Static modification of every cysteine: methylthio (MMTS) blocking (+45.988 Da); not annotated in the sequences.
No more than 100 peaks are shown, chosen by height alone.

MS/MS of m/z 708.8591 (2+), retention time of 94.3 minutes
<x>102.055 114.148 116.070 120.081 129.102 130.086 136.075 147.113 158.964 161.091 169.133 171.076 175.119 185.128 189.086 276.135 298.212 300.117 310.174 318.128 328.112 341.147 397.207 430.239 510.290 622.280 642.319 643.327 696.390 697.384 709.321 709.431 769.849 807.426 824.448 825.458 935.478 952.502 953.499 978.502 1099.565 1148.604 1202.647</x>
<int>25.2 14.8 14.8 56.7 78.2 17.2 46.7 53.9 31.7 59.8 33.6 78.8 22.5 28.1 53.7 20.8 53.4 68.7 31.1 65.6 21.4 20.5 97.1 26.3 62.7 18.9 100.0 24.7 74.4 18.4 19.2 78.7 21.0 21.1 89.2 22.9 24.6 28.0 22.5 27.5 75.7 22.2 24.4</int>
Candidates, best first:
1) TSEFQQSVLSYK (prob. 90%)
Error: +7.3 ppm; Bond coverage: 9 of 11; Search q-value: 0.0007; Protein: Integral membrane protein SED5 (SED5, Q01590); Residues: 7-18; Taxon: Saccharomyces cerevisiae
Peaks accounted for:
y3: 397.207
y7: 824.448
b2-H2O: 171.076
y1-H2O: 129.102
y9: 1099.565
y6: 696.390
b3-H2O: 300.117
b3: 318.128
y4: 510.290
a2: 161.091
immonium F: 120.081
y1: 147.113
b2: 189.086
immonium Y: 136.075
y2: 310.174
y8: 952.502
immonium E: 102.055
y8-NH3: 935.478
y7 isotope: 825.458
y8 isotope: 953.499
y7-NH3: 807.426
int(FQ): 276.135
y1-NH3: 130.086

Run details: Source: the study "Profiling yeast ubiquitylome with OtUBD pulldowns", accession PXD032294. Organism: Saccharomyces cerevisiae. Experimental condition: material: whole cell lysate, affinity pulldown eluate; medium: YPD; time: mid-exponential phase. The digesting enzyme was trypsin. Source instrument: Q Exactive.